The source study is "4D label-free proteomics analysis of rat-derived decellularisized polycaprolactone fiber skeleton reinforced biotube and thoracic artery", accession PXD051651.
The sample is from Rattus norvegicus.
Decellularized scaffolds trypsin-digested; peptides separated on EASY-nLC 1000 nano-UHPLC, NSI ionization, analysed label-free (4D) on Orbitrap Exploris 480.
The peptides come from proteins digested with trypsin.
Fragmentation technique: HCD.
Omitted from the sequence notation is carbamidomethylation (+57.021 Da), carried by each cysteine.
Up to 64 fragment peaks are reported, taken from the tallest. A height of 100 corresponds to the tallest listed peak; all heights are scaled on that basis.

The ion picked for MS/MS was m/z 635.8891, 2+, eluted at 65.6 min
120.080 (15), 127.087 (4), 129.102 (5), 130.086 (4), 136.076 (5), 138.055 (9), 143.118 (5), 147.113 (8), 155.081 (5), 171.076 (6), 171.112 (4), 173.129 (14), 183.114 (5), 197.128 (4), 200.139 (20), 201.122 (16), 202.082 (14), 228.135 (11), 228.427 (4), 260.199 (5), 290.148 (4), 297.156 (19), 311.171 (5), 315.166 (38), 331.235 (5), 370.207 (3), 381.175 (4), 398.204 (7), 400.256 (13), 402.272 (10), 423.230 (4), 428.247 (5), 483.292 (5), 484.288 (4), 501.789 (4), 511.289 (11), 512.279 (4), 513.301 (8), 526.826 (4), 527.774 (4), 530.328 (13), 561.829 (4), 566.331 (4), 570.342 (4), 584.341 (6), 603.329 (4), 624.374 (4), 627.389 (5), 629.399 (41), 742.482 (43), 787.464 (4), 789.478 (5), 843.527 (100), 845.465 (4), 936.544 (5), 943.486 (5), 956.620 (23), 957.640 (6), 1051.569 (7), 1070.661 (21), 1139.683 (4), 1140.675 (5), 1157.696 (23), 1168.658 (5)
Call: ISNLTIVQAAIK
Estimated probability: 99%
Mods: none; Theoretical neutral mass: 1269.7656 Da; Mass error: -1.6 ppm; Explained intensity: 75%; Bonds covered: 11 of 11; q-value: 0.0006; From protein: Isoform 2 of Inhibitor of nuclear factor kappa-B kinase-interacting protein (Ikbip, Q5EAJ6-2); Position in protein: 323-334; Measured neutral mass: 1269.764 Da
Ion assignments:
120.080 15 n/a
127.087 4 n/a
129.102 5 y1-H2O+
130.086 4 y1-NH3+
136.076 5 n/a
138.055 9 n/a
143.118 5 n/a
147.113 8 y1+
155.081 5 n/a
171.076 6 n/a
171.112 4 n/a
173.129 14 a2+
183.114 5 b2-H2O+
197.128 4 n/a
200.139 20 internal-NL-CO
201.122 16 b2+
202.082 14 internal-SN
228.135 11 internal-NL
228.427 4 n/a
260.199 5 y2+
290.148 4 n/a
297.156 19 b3-H2O+
311.171 5 n/a
315.166 38 b3+
331.235 5 y3+
370.207 3 internal-VQAA
381.175 4 n/a
398.204 7 n/a
400.256 13 a4+
402.272 10 y4+
423.230 4 n/a
428.247 5 b4+
483.292 5 n/a
484.288 4 n/a
501.789 4 n/a
511.289 11 b5-H2O+
512.279 4 b5-NH3+
513.301 8 y5-NH3+
526.826 4 y10-H2O++
527.774 4 n/a
530.328 13 y5+
561.829 4 n/a
566.331 4 n/a
570.342 4 y11-H2O++
584.341 6 n/a
603.329 4 n/a
624.374 4 b6-H2O+
627.389 5 n/a
629.399 41 y6+
742.482 43 y7+
787.464 4 n/a
789.478 5 n/a
843.527 100 y8+
845.465 4 n/a
936.544 5 n/a
943.486 5 n/a
956.620 23 y9+
957.640 6 n/a
1051.569 7 n/a
1070.661 21 y10+
1139.683 4 y11-H2O+
1140.675 5 y11-NH3+
1157.696 23 y11+
1168.658 5 n/a